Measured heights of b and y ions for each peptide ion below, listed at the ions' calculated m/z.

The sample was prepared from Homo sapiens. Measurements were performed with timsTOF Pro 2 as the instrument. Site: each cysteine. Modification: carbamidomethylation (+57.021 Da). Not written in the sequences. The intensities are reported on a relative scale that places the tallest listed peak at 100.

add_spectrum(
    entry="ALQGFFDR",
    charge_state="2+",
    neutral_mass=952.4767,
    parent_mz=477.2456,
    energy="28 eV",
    data=[(641.304,100,"y5"),(437.214,42,"y3"),(584.283,32,"y4"),(769.363,26,"y6"),(290.146,21,"y2"),(779.372,6,"b7"),(370.208,3,"b4")]
)

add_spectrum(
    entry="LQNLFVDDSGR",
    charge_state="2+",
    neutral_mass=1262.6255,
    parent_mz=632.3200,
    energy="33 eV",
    data=[(795.363,100,"y7"),(648.295,93,"y6"),(1022.490,77,"y9"),(549.226,64,"y5"),(908.447,51,"y8"),(356.193,40,"b3"),(242.150,33,"b2"),(1032.500,28,"b9"),(469.277,18,"b4"),(319.172,18,"y3"),(715.414,16,"b6"),(434.199,11,"y4"),(616.345,8,"b5")]
)

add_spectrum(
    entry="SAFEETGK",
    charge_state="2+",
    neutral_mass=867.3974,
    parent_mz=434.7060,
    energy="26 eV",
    data=[(710.336,100,"y6"),(563.267,70,"y5"),(305.182,56,"y3"),(434.225,40,"y4"),(435.187,23,"b4"),(781.373,17,"y7"),(564.230,7,"b5")]
)

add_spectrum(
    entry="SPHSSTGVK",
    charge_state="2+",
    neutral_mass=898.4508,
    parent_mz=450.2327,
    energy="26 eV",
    data=[(491.282,100,"y5"),(578.314,89,"y6"),(715.373,82,"y7"),(322.151,67,"b3"),(246.181,62,"y2"),(303.203,59,"y3"),(654.284,53,"b7"),(409.183,37,"b4"),(753.353,32,"b8"),(597.263,14,"b6")]
)

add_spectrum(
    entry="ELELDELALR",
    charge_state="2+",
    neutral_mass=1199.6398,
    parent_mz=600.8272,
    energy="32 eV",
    data=[(243.134,100,"b2"),(288.203,30,"y2"),(716.394,23,"y6"),(372.177,22,"b3"),(829.478,19,"y7"),(600.288,18,"b5"),(601.367,14,"y5"),(359.240,13,"y3"),(472.324,13,"y4"),(1071.604,13,"y9"),(485.261,6,"b4"),(842.414,6,"b7"),(958.520,5,"y8")]
)

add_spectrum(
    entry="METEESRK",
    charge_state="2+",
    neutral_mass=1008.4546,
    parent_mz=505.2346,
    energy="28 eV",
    data=[(749.379,100,"y6"),(261.090,93,"b2"),(519.289,83,"y4"),(648.331,69,"y5"),(878.421,58,"y7"),(390.246,55,"y3"),(362.138,43,"b3"),(491.181,28,"b4")]
)

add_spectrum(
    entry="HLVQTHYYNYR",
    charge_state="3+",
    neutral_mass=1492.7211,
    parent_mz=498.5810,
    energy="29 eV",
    data=[(615.289,100,"y4"),(579.325,56,"b5"),(778.352,54,"y5"),(251.150,47,"b2"),(915.411,45,"y6"),(358.696,43,"b6++"),(452.225,42,"y3"),(572.762,36,"y8++"),(478.277,36,"b4"),(622.296,36,"y9++"),(678.838,36,"y10++"),(458.209,34,"y6++"),(508.733,30,"y7++"),(338.182,28,"y2"),(521.759,27,"b8++"),(1016.458,22,"y7"),(440.227,17,"b7++"),(1156.553,12,"b9"),(716.384,11,"b6"),(350.219,6,"b3")]
)

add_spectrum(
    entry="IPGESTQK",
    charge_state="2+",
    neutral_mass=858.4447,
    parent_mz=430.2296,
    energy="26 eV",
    data=[(746.368,100,"y7"),(649.315,87,"y6"),(592.294,28,"y5"),(463.251,12,"y4"),(585.288,10,"b6"),(397.208,8,"b4"),(275.171,7,"y2"),(376.219,5,"y3")]
)

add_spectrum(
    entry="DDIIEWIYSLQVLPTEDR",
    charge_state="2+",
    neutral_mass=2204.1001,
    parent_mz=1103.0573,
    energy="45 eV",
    data=[(772.351,100,"b6"),(885.435,75,"b7"),(586.272,68,"b5"),(617.289,68,"y5"),(730.373,67,"y6"),(957.500,51,"y8"),(829.441,38,"y7"),(520.236,36,"y4"),(344.145,16,"b3")]
)

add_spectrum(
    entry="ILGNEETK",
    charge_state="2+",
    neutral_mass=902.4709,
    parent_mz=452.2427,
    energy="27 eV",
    data=[(677.310,100,"y6"),(790.394,69,"y7"),(506.246,30,"y4"),(248.160,29,"y2"),(620.289,17,"y5"),(377.203,7,"y3")]
)

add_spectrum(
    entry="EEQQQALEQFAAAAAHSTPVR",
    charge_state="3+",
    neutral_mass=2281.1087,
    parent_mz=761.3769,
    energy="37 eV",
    data=[(728.371,100,"y14++"),(559.320,78,"y5"),(663.849,74,"y13++"),(820.431,71,"y16++"),(526.286,66,"y11++"),(515.210,61,"b4"),(1198.633,57,"y12"),(696.379,49,"y6"),(767.416,46,"y7"),(490.767,42,"y10++"),(384.212,41,"y7++"),(643.268,39,"b5"),(1084.491,38,"b9"),(371.240,37,"y3"),(599.820,36,"y12++"),(259.092,35,"b2"),(348.693,35,"y6++"),(784.913,35,"y15++"),(714.305,34,"b6"),(472.288,33,"y4"),(884.460,33,"y17++"),(948.490,33,"y18++"),(387.151,32,"b3"),(980.527,29,"y10"),(1012.519,26,"y19++"),(455.249,19,"y9++"),(827.389,19,"b7"),(419.730,17,"y8++"),(838.453,9,"y8"),(956.432,9,"b8"),(909.490,8,"y9"),(1051.564,7,"y11")]
)

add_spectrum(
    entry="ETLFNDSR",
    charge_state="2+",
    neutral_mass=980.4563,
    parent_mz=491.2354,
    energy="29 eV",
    data=[(638.289,100,"y5"),(751.373,66,"y6"),(491.221,65,"y4"),(262.151,40,"y2"),(377.178,27,"y3"),(231.098,22,"b2"),(852.421,19,"y7")]
)

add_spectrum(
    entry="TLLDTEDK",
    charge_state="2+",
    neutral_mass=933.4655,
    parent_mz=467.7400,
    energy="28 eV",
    data=[(720.341,100,"y6"),(492.230,67,"y4"),(215.139,48,"b2"),(262.140,48,"y2"),(391.182,44,"y3"),(833.425,24,"y7"),(607.257,12,"y5")]
)

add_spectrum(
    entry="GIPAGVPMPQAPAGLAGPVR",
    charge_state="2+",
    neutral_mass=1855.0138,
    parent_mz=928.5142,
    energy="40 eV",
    data=[(495.293,100,"b6"),(339.203,21,"b4"),(669.404,21,"y7"),(396.224,18,"b5"),(371.240,17,"y3"),(948.497,16,"b10"),(268.166,14,"b3"),(428.262,13,"y4"),(723.386,12,"b8"),(1361.736,12,"y14"),(612.383,11,"y6"),(908.531,10,"y10"),(1133.643,10,"y12"),(499.299,7,"y5"),(837.494,3,"y9"),(1019.534,3,"b11")]
)